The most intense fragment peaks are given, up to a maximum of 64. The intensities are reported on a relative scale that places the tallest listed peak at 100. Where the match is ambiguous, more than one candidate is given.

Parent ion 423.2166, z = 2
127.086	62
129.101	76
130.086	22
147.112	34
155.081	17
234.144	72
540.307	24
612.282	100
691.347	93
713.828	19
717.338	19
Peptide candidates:
1. GPWRDSK | 95%
Modified residues: none; Elemental formula: C37H56N12O11; Theoretical neutral mass: 844.4192 Da; Precursor mass error: -0.6 ppm; Termini: one end was not made by the enzyme; Residues whose order the peaks leave open: G1-P2, W3-D5
Assigned peaks:
m/z 147.112: y1
m/z 234.144: y2
m/z 691.347: y5
m/z 155.081: b2
m/z 612.282: b5
m/z 129.101: y1-H2O
m/z 130.086: y1-NH3
m/z 127.086: a2

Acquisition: Recorded for this sample: material: resting conidia. Peptides were generated by digestion with trypsin. Note that the instrument was Q Exactive.